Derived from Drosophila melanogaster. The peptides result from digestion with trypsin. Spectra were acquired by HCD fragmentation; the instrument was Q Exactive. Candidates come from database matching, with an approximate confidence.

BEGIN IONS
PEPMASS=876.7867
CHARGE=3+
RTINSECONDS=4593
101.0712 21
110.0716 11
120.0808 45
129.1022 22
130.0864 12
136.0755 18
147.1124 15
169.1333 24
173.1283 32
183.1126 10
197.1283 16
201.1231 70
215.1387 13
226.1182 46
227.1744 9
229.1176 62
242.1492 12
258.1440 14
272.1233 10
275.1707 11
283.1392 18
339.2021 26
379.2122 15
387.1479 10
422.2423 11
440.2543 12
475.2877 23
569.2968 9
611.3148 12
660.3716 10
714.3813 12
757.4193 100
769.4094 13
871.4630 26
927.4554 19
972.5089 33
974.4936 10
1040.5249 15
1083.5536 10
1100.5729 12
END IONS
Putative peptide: EVFPQLTTLDGVDLQTNPGQSLQK [0.90]
Formula: C115H186N30O40
Theoretical neutral mass: 2627.3443 Da
Mass error: -2.3 ppm
Bonds covered: 10 of 23
Organism: Drosophila melanogaster
Neutral mass: 2627.338 Da
Ions assigned:
  147.1124 y(1) +K
  275.1707 y(2) +Q
  475.2877 y(4) +SL
  660.3716 y(6) +GQ
  757.4193 y(7) +P
  379.2122 y(7)²⁺
  871.4630 y(8) +N
  972.5089 y(9) +T
  1100.5729 y(10) +Q
  229.1176 b(2) +EV
  714.3813 b(6)
  129.1022 y(1)-H2O
  130.0864 y(1)-NH3
  258.1440 y(2)-NH3
  201.1231 a(2)
  197.1283 LT-H2O internal
  215.1387 LT internal
  226.1182 PQ internal
  242.1492 QL internal
  272.1233 DGV internal
  283.1392 PGQ internal
  339.2021 PQL internal
  387.1479 DGVD internal
  611.3148 PGQSLQ internal
  101.0712 imm. Q
  120.0808 imm. F